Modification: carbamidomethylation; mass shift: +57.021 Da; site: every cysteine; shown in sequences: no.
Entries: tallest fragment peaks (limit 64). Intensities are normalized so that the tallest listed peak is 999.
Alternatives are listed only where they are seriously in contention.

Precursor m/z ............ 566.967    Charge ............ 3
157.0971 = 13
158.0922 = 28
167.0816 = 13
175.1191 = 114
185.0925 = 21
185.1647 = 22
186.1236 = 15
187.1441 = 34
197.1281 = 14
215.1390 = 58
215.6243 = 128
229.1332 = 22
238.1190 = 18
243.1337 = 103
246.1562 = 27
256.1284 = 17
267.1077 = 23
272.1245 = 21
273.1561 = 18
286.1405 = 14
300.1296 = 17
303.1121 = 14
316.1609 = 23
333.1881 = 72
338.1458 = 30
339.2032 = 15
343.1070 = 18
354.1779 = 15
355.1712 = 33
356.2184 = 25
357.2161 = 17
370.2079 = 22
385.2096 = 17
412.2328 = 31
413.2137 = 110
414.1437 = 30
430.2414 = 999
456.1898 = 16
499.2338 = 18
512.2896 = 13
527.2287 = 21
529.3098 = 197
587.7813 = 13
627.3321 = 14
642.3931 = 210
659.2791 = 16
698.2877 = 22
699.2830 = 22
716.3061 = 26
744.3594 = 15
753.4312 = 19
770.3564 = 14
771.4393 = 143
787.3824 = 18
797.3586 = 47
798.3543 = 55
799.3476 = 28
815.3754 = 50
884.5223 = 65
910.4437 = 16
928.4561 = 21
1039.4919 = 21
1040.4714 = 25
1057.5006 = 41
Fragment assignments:
175.1191,y1+ +R
246.1562,y2+ +A
333.1881,y3+ +S
430.2414,y4+ +P
215.6243,y4++
529.3098,y5+ +V
642.3931,y6+ +L
771.4393,y7+ +E
884.5223,y8+ +L
300.1296,b4+
659.2791,b7+ +MLD
716.3061,b8+ +G
815.3754,b9+ +V
928.4561,b10+ +L
1057.5006,b11+ +E
158.0922,y1-NH3+
316.1609,y3-NH3+
412.2328,y4-H2O+
413.2137,y4-NH3+
753.4312,y7-H2O+
414.1437,b5-NH3+
527.2287,b6-NH3+
698.2877,b8-H2O+
699.2830,b8-NH3+
797.3586,b9-H2O+
910.4437,b10-H2O+
1039.4919,b11-H2O+
1040.4714,b11-NH3+
787.3824,a9+
157.0971,GV internal
167.0816,PS-H2O internal
185.0925,PS internal
197.1281,VP internal
215.1390,LE-CO internal
238.1190,PSA-H2O internal
243.1337,LE internal
256.1284,PSA internal
272.1245,DGV internal
286.1405,LDG internal
303.1121,NGM internal
356.2184,LEL internal
385.2096,LDGV internal
ID: AGNGMLDGVLELVPSAR
Reliability: very strong, 99%
Calculated monoisotopic mass: 1697.8771 Da
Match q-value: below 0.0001
Taxon: Ruegeria pomeroyi
Measured neutral mass: 1697.879 Da
Order not shown by the fragments: A1-G4, M5-D7

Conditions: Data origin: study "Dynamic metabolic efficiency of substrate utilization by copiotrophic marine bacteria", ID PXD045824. Species listed for the study: Alteromonas macleodii and Ruegeria pomeroyi DSS-3. Sample details: strain: DSS-3; material: cells; medium: acetate. Proteins were cut into peptides with trypsin. The measurements were made on Orbitrap Fusion.